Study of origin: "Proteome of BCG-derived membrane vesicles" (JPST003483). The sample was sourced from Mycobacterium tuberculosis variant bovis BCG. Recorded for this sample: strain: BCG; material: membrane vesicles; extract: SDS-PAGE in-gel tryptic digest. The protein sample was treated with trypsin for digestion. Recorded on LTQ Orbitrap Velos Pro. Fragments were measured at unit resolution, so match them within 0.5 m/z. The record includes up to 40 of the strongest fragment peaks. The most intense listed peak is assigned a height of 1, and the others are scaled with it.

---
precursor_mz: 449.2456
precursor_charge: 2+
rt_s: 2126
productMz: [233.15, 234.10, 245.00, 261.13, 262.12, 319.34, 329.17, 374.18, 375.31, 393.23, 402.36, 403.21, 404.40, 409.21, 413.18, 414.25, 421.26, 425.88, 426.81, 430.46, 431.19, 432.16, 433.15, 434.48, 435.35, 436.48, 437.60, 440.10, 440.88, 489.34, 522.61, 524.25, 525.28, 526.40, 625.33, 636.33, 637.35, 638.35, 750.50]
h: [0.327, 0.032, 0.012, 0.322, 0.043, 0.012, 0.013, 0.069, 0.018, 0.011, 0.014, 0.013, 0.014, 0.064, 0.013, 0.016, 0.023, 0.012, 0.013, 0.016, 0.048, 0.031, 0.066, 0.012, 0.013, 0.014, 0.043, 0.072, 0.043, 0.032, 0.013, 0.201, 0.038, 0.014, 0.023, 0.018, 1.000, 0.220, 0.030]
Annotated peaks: {"262.12": "y2 +SR", "409.21": "y3 +F", "524.25": "y4 +D", "637.35": "y5 +L", "750.50": "y6 +L", "261.13": "b2 +FL", "374.18": "b3 +L", "489.34": "b4 +D", "233.15": "a2", "375.31": "b3 isotope", "525.28": "y4 isotope", "638.35": "y5 isotope"}
Peptide: FLLDFSR
Probability: 0.99
Also possible: none close
Share of listed intensity explained: 79%
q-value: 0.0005
From protein: ATP-dependent DNA helicase UvrD2 (uvrD2, P9WMP9)
Position in protein: 278-284
Species: Mycobacterium tuberculosis